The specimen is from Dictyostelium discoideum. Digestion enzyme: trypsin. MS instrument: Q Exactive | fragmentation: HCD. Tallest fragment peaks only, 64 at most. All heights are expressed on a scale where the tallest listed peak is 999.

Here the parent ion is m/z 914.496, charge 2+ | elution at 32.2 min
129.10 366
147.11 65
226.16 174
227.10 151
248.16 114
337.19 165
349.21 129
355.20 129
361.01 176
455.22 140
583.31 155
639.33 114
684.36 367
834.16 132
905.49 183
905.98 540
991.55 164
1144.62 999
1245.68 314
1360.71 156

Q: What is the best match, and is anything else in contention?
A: KPEIDTPPITNATTTTK (confidence 99%)

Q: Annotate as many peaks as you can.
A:
ion	m/z
y1-H2O	129.10
y1	147.11
b2	226.16
int. PE	227.10
y2	248.16
b3-H2O	337.19
y3	349.21
b3	355.20
int. PEID	455.22
b5	583.31
b12++	639.33
b6	684.36
precursor-H2O++	905.49
precursor-NH3++	905.98
b9	991.55
y11	1144.62
y12	1245.68
y13	1360.71